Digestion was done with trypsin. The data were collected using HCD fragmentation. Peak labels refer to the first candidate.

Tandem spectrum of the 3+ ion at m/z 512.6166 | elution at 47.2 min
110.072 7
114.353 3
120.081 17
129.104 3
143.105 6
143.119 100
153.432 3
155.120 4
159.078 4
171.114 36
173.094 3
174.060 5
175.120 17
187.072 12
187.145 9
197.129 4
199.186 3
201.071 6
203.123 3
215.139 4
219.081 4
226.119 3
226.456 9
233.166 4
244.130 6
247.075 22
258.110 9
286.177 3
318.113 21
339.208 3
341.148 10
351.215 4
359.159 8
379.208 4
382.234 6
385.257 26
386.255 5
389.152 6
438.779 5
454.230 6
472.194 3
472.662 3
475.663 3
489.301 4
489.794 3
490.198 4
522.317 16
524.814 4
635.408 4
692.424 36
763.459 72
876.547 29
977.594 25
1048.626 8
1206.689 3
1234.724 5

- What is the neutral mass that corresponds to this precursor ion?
  1534.828 Da, which is the difference m/z − 1.00728 multiplied by 3.

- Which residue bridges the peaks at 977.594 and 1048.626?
  The peaks are 71.032 apart, matching alanine (A) with residue mass 71.037.

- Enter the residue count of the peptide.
  15 residues in total.

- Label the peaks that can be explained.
  110.072 = imm(H), 143.119 = a2, 159.078 = int. DA-CO, 171.114 = b2, 173.094 = int. AT, 175.120 = y1, 187.072 = int. DA, 187.145 = int. TI-CO, 197.129 = int. TI-H2O, 215.139 = int. TI, 219.081 = int. MD-CO, 226.119 = int. AAT-H2O, 244.130 = int. AAT, 247.075 = int. MD, 258.110 = int. DAA, 286.177 = int. ATI, 318.113 = int. MDA, 359.159 = int. DAAT, 379.208 = int. AGLH, 382.234 = y7²⁺, 385.257 = y3, 389.152 = int. MDAA, 438.779 = y8²⁺, 489.301 = y9²⁺, 522.317 = y4, 524.814 = y10²⁺, 635.408 = y5, 692.424 = y6, 763.459 = y7, 876.547 = y8, 977.594 = y9, 1048.626 = y10

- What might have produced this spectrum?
  1. AVMDAATIAGLHPLR | 0.99

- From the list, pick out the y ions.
  y1, y3, y4, y5, y6, y7, y8, y9 and y10.